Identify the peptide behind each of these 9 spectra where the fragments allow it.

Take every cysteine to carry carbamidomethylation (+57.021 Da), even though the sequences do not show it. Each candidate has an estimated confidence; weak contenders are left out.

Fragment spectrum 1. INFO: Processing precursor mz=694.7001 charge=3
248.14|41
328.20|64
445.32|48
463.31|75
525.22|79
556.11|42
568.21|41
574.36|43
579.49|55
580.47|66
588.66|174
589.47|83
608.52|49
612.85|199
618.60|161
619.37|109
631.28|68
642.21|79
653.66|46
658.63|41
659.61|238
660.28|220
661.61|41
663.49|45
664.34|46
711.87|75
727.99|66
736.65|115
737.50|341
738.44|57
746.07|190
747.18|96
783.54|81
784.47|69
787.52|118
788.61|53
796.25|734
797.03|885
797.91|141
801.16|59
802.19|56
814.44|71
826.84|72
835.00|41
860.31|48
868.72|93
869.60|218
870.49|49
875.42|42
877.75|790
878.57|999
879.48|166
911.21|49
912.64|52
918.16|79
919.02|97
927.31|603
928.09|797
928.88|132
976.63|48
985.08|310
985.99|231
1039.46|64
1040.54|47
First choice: LDVYTQWHQQSQSTK(+4)PK(+4)
Reliability: very strong
Bonds covered: 9 of 16 | From protein: Palladin (PALLD, Q8WX93)
Peak assignments: 248.14 y_2; 328.20 b_3; 574.36 b_5-18; 588.66 y_10^2+; 746.07 y_12^2+; 783.54 y_7; 787.52 y_13-18^2+; 796.25 y_13^2+; 877.75 y_14^2+; 918.16 b_15^2+; 927.31 y_15^2+; 985.08 y_16^2+; 1039.46 y_9; 1040.54 y_9 isotope

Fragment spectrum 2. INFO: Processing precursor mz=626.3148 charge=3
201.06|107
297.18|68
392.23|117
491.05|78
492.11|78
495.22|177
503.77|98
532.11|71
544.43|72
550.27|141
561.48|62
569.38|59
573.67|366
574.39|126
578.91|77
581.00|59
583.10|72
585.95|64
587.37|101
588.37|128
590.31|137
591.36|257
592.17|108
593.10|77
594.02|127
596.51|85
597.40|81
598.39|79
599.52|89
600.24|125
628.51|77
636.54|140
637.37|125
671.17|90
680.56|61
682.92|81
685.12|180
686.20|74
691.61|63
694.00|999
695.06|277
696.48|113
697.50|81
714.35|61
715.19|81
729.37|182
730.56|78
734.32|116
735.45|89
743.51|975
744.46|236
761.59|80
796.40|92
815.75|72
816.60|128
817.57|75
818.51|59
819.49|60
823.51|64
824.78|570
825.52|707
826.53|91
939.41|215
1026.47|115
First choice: DLYVNPNHQTSLGQER(+6)
Reliability: very strong
Bonds covered: 5 of 15 | From protein: Brefeldin A-inhibited guanine nucleotide-exchange protein 2 (ARFGEF2, Q9Y6D5)
Peak assignments: 201.06 a_2; 392.23 b_3; 495.22 y_4; 587.37 b_5-18; 590.31 y_5-18; 591.36 y_5-17; 592.17 y_5-17 isotope; 682.92 b_12-18^2+; 694.00 y_12^2+; 743.51 y_13^2+; 796.40 y_7; 824.78 y_14^2+

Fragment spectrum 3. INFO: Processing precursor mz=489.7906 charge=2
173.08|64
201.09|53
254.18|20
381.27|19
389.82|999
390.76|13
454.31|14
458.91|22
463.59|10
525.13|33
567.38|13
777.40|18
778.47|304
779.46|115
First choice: SIPNLAEVK(+8)
Reliability: very strong
Bonds covered: 4 of 8 | From protein: Protein deacetylase HDAC6 (HDAC6, Q9UBN7)
Peak assignments: 173.08 a_2; 201.09 b_2; 254.18 y_2; 389.82 y_7^2+; 454.31 y_4; 525.13 b_5; 567.38 y_5; 778.47 y_7; 779.46 y_7 isotope

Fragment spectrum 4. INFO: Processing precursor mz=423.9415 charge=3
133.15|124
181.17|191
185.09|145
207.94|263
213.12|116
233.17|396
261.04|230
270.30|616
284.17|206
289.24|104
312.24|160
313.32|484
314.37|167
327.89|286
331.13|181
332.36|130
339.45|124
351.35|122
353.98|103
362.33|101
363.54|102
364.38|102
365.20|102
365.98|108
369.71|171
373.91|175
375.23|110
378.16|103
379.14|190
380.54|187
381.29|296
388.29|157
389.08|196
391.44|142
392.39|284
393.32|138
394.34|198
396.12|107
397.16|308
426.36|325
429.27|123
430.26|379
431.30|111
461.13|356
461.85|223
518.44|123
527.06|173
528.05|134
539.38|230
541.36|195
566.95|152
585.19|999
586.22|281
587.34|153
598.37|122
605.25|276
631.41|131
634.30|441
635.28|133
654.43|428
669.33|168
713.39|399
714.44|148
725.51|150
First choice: ESK(+4)VPADLLK(+4)R(+6)
Reliability: very strong
Bonds covered: 7 of 10 | From protein: DNA-dependent protein kinase catalytic subunit (PRKDC, P78527)
Peak assignments: 181.17 y_1; 270.30 y_4^2+; 313.32 y_2; 327.89 y_5^2+; 363.54 y_6^2+; 426.36 y_3; 430.26 b_4-18; 461.13 y_8^2+; 539.38 y_4; 598.37 b_6-18; 654.43 y_5; 713.39 b_7-18; 714.44 b_7-18 isotope; 725.51 y_6

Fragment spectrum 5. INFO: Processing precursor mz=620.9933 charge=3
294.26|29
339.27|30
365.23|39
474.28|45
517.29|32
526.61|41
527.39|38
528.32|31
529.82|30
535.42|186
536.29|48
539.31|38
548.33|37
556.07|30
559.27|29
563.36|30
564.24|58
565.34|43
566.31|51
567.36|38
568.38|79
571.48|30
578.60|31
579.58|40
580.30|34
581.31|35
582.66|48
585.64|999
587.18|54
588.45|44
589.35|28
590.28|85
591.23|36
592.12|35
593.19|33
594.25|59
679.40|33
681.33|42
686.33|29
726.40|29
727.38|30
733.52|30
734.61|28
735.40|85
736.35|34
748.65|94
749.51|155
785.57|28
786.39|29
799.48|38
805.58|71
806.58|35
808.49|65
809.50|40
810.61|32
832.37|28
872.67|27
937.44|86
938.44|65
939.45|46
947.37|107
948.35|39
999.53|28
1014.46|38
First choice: DK(+8)LPQPVQPDPVSHCK(+8)
Reliability: weak
Peak assignments: 365.23 b_3; 539.31 y_4; 590.28 b_5; 591.23 b_5 isotope; 735.40 y_6; 736.35 y_6 isotope; 748.65 y_13^2+; 786.39 b_7; 947.37 y_8; 948.35 y_8 isotope

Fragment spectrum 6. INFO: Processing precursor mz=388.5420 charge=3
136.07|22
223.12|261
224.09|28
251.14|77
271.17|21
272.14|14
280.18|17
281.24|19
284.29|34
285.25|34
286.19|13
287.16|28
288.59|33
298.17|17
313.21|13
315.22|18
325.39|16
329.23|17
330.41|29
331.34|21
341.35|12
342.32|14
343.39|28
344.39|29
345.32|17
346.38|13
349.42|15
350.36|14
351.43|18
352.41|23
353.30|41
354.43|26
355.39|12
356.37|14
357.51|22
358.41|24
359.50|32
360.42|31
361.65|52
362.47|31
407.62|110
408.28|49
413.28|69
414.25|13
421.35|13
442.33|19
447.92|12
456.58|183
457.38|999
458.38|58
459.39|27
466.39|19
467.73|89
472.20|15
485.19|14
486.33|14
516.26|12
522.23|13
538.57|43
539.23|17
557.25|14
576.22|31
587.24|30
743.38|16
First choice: SYVAWDR(+6)EK(+4)
Reliability: very strong
Bonds covered: 3 of 8 | From protein: DNA-dependent protein kinase catalytic subunit (PRKDC, P78527)
Peak assignments: 136.07 imm(Y); 223.12 a_2; 251.14 b_2; 361.65 b_6^2+; 407.62 y_6^2+; 457.38 y_7^2+

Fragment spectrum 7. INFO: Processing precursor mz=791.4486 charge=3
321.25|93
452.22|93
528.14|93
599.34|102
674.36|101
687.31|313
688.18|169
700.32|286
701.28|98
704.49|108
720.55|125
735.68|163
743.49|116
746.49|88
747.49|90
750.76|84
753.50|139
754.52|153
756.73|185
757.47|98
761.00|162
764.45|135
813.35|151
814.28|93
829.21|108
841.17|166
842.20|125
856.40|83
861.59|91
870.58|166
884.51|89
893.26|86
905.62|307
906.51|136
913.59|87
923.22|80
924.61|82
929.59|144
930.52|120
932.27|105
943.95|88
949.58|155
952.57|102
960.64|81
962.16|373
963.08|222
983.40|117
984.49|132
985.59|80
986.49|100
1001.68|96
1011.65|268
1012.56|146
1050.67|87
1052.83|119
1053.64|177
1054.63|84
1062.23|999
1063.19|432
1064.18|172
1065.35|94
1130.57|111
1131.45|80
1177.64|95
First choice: LK(+8)TVLELQYVLDK(+8)LGDDEVR(+10)
Reliability: very strong
Bonds covered: 11 of 19 | From protein: Caprin-1 (CAPRIN1, Q14444)
Peak assignments: 528.14 y_4; 700.32 y_6; 701.28 y_6 isotope; 720.55 y_12^2+; 813.35 y_7; 814.28 y_7 isotope; 841.17 y_14^2+; 905.62 y_15^2+; 923.22 b_16^2+; 949.58 y_8; 962.16 y_16^2+; 1011.65 y_17^2+; 1062.23 y_18^2+; 1177.64 y_10

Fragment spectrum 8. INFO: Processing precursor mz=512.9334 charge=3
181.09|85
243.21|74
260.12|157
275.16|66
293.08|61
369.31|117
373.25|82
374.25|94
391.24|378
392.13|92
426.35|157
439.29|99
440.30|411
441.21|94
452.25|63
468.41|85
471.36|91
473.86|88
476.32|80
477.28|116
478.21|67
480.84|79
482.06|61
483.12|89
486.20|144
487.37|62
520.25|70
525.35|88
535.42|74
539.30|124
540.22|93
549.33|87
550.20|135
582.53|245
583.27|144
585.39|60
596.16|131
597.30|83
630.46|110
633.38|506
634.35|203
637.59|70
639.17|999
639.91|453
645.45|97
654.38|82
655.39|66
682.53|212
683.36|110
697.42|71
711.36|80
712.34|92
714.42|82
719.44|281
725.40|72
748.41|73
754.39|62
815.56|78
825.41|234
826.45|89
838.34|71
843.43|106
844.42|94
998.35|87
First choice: VCIDK(+8)DSGDVAALR(+10)
Reliability: very strong
Bonds covered: 9 of 13 | From protein: Signal transducer and activator of transcription 3 (STAT3, P40763)
Peak assignments: 260.12 b_2; 369.31 y_3; 373.25 b_3; 440.30 y_4; 441.21 y_4 isotope; 525.35 y_10^2+; 539.30 y_5; 549.33 b_10^2+; 583.27 y_11^2+; 639.17 y_12^2+; 654.38 y_6; 711.36 y_7; 719.44 y_13^2+; 998.35 b_9

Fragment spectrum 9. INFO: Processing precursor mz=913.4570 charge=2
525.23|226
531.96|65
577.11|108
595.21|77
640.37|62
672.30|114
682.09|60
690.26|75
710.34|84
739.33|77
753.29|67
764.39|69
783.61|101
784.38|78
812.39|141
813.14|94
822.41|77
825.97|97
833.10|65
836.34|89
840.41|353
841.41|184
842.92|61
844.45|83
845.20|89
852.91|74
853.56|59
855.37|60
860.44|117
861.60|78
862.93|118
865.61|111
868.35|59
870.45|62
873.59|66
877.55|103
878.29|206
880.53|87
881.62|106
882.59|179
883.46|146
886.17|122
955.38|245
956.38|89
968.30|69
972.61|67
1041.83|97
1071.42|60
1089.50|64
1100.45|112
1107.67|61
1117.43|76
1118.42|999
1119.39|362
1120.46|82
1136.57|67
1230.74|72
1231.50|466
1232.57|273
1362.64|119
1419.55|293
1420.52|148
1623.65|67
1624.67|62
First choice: TTGFGMIYDSLDYAK(+8)K(+8)
Reliability: very strong
Bonds covered: 12 of 15 | From protein: Small ribosomal subunit protein eS24 (RPS24, P62847)
Peak assignments: 525.23 y_4; 577.11 b_6-18; 595.21 b_6; 640.37 y_5; 690.26 b_7-18; 710.34 y_12^2+; 753.29 y_6; 812.39 y_14^2+; 822.41 y_7-18; 836.34 b_15^2+; 840.41 y_7; 841.41 y_7 isotope; 862.93 y_15^2+; 955.38 y_8; 956.38 y_8 isotope; 968.30 b_9-18; 1100.45 y_9-18; 1118.42 y_9; 1119.39 y_9 isotope; 1231.50 y_10; 1232.57 y_10 isotope; 1362.64 y_11; 1419.55 y_12; 1420.52 y_12 isotope; 1623.65 y_14; 1624.67 y_14 isotope

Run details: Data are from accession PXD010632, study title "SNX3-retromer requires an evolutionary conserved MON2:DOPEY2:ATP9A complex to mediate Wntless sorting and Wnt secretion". Derived from Homo sapiens. SILAC-labelled (light/medium/heavy) RPE-1 cells lysed in NP40 buffer; GFP nanotrap immunoisolation; pooled beads eluted in LDS buffer; SDS-PAGE separation; LC-MS/MS on LTQ Orbitrap Velos. Experimental condition: strain: RPE-1; material: cell lysate; extract: GFP nanotrap immunoprecipitation; silac channels: GFP (light), GFP-SNX3 (medium), GFP-SNX12 (heavy). enzyme=trypsin. Tandem mass spectra were obtained on LTQ Orbitrap Velos by means of CID fragmentation. The fragment scans are low resolution (about ±0.5 m/z).